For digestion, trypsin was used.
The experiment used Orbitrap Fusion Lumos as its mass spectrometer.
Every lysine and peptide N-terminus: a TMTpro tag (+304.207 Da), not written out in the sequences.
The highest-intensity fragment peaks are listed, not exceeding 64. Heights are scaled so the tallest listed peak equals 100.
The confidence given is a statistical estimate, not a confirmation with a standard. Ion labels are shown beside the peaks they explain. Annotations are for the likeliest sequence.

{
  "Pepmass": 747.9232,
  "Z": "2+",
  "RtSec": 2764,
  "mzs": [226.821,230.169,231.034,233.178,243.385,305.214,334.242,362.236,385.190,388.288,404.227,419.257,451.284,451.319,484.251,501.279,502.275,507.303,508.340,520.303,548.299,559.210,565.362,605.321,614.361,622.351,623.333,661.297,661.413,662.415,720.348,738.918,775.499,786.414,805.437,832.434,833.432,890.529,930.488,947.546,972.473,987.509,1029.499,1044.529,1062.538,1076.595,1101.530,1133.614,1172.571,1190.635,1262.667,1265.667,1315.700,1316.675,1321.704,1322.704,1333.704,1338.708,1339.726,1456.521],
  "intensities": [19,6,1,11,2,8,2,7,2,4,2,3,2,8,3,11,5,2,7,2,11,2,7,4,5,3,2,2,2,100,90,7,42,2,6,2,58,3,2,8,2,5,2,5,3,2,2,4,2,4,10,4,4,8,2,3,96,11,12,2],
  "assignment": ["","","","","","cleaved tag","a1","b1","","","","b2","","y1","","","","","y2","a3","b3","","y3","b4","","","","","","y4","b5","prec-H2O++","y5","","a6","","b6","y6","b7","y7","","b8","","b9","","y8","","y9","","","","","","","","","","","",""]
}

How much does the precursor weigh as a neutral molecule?
Multiplying (m/z − 1.00728) by 2 gives a neutral mass of 1493.832 Da.

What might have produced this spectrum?
GGEGDLPGGK
Probability correct: 99%
Close rivals: none

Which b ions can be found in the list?
b1, b2, b3, b4, b5, b6, b7, b8 and b9.

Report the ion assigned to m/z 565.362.
That's y3 at m/z 565.362, in other words the last 3 residues (GGK), charge 1+.